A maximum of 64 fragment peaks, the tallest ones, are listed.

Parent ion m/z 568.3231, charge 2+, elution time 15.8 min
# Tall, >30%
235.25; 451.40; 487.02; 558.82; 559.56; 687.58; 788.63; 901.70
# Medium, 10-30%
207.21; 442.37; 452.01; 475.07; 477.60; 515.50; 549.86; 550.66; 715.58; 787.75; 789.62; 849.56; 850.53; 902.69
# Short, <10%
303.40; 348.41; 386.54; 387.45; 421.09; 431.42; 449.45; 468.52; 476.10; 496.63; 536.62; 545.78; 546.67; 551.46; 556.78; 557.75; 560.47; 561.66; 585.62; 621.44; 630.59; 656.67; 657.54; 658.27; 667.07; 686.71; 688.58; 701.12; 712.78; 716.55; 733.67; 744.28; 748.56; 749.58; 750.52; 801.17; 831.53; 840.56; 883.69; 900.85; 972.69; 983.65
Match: YALTGDEVK[+6.0201]K[+6.0201] (0.99)
Mods: a heavy SILAC label on K9 and a heavy SILAC label on K10; Elemental formula: C38[13C]12H82N12O17; Mass error: -0.6 ppm; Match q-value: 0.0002; Neutral mass: 1134.632 Da
Peak annotations:
- precursor-H2O++, 559.56
- y7, 788.63
- y8++, 451.40
- y8, 901.70
- y6, 687.58
- b2, 235.25
- y9++, 487.02
- b8, 849.56
- a2, 207.21
- y7 M+1, 789.62
- y8 M+1, 902.69
- y4, 515.50
- b8 M+1, 850.53
- y8-H2O++, 442.37
- y6 M+1, 688.58
- b3, 348.41
- b4, 449.45
- b6, 621.44
- y9, 972.69
- y5, 630.59
- y8-H2O, 883.69
- b9, 983.65
- b8-H2O, 831.53
- b4-H2O, 431.42
- y3, 386.54

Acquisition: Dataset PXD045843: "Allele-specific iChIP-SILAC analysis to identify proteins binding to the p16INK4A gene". Sampled organism(s): Homo sapiens. Sample details: strain: HCT116; material: cells; treatment: anti-FLAG immunoprecipitation (iChIP of p16INK4A locus). Proteins were cut into peptides with trypsin. Fragmentation was carried out by CID, with LTQ Orbitrap Velos as the instrument. Low-resolution MS/MS; allow 0.5 m/z on fragment masses.